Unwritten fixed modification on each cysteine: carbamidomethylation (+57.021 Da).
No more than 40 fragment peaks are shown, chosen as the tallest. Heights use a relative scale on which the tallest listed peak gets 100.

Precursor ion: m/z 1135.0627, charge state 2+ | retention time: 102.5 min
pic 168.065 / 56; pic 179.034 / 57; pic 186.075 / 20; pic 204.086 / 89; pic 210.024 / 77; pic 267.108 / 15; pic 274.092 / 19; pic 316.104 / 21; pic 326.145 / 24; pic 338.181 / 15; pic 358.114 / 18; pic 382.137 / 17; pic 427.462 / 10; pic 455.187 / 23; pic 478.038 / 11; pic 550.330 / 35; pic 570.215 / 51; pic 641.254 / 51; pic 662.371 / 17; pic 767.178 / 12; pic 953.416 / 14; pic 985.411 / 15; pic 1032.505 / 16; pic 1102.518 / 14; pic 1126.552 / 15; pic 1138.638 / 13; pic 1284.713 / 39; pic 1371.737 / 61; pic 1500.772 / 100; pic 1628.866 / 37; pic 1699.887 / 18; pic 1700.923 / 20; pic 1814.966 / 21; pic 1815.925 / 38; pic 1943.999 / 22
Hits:
- TSHEDAKESFMLTIEVLYR: high, 99%
PTMs: none
Calculated monoisotopic mass: 2268.1096 Da
Error: +0.5 ppm
Intensity explained: 53%
Bond coverage: 9 of 18
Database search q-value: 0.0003
Order not fixed by the main ion series: T1-H3, F10-E15, V16-L17, Y18-R19
Ions assigned:
338.181	y2
550.330	y4
1284.713	y10
1371.737	y11
1500.772	y12
1628.866	y13
1699.887	y14
1814.966	y15
1943.999	y16
326.145	b3
455.187	b4
570.215	b5
641.254	b6
985.411	b9
1032.505	y17-17(2+)
1126.552	p-17(2+)
267.108	internal HE
382.137	internal HED

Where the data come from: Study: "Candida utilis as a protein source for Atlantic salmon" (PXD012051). The sample is from Salmo salar. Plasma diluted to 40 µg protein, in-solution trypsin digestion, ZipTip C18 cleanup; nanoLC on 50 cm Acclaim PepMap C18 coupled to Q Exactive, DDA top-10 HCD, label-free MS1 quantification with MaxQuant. Sample details: material: blood plasma. Digested with trypsin. The spectra were recorded on Q Exactive.